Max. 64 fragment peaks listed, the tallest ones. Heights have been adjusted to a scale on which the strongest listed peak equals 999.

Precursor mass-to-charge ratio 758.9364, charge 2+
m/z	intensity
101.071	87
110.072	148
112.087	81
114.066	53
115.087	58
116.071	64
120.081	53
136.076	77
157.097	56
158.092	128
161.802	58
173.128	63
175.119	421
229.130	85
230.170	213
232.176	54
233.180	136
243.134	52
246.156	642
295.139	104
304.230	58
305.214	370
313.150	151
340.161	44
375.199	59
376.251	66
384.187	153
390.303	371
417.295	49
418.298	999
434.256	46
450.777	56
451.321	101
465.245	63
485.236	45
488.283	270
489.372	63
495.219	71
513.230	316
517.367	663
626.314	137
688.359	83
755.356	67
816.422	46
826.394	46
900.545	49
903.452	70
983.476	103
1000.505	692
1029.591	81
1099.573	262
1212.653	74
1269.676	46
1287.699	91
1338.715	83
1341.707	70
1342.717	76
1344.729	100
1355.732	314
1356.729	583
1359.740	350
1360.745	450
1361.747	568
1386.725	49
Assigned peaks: y1 +R = 175.12, y2 +A = 246.16, y3 +E = 375.20, y4 +I = 488.28, y6 +AE = 688.36, y7 +Q = 816.42, y8 +S = 903.45, y9 +P = 1000.51, y10 +V = 1099.57, b1 +(+304.21)-L = 418.30, b2 +V = 517.37, b6 = 900.55, b7 +E = 1029.59, y1-NH3 = 158.09, y2-NH3 = 229.13, y9-NH3 = 983.48, a1 = 390.30, a2 = 489.37, internal EI = 243.13, internal PSQ-H2O = 295.14, internal PSQ = 313.15, internal PSQA = 384.19, internal PSQAE = 513.23, internal PSQAEI = 626.31, immonium Q = 101.07, immonium R-NH3 = 112.09, cleaved tag = 305.21
Candidate peptides: {"(+304.21)-LVPSQAEIEAR": "99%"}
PTMs: a TMTpro tag on the N-terminus | Chemical formula: C60[13C]7H114N16[15N]2O21 | Theoretical neutral mass: 1515.8581 Da | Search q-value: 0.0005 | Protein's organism: Homo sapiens

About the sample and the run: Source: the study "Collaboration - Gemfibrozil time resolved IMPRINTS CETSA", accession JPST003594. Species: Homo sapiens. The sample: strain: PC3; fraction: 8. The digestion used trypsin. Instrument and fragmentation method: Q Exactive, HCD.